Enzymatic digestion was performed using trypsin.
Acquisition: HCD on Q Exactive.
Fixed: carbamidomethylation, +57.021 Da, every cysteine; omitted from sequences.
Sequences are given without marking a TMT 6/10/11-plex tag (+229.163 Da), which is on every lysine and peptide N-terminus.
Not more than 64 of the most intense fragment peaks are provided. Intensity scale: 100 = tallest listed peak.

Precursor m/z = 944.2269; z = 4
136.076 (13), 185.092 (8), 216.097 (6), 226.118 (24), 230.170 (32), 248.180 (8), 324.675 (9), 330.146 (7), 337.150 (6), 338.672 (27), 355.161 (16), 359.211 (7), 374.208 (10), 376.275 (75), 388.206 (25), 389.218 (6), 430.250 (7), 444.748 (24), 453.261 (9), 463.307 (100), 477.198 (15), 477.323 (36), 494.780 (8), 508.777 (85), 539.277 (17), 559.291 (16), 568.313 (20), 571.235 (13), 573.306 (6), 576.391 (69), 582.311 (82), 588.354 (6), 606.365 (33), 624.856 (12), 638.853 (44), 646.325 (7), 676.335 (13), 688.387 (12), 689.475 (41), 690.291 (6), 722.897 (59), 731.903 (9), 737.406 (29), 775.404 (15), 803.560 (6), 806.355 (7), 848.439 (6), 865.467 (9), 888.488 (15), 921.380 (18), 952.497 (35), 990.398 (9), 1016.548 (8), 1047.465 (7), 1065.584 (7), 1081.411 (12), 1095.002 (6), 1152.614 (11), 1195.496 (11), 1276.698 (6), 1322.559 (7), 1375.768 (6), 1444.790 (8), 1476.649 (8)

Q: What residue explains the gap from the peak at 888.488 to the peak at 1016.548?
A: The peaks are 128.060 apart, matching glutamine (Q) with residue mass 128.059.

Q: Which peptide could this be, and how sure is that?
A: GHDHVLQFLVSIPSYEPQETDSLSQMETK
Certainty: 90%
Alternatives: none close

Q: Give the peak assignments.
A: {"376.275": "y1", "477.323": "y2", "606.365": "y3", "737.406": "y4", "865.467": "y5", "952.497": "y6", "1065.584": "y7", "1152.614": "y8", "539.277": "b3", "676.335": "b4", "338.672": "b4(2+)", "226.118": "b4(3+)", "775.404": "b5", "388.206": "b5(2+)", "888.488": "b6", "444.748": "b6(2+)", "1016.548": "b7", "508.777": "b7(2+)", "582.311": "b8(2+)", "1276.698": "b9", "638.853": "b9(2+)", "1375.768": "b10", "688.387": "b10(2+)", "731.903": "b11(2+)", "588.354": "y3-H2O", "848.439": "y5-NH3", "573.306": "b8-H2O(2+)", "1444.790": "b11-H2O", "722.897": "b11-H2O(2+)", "185.092": "internal PS", "216.097": "internal SQ", "337.150": "internal EPQ-H2O", "355.161": "internal EPQ", "389.218": "internal LQF", "477.198": "internal PSYE", "571.235": "internal PQETD", "136.076": "imm(Y)", "230.170": "cleaved tag"}

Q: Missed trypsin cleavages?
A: Count: 0.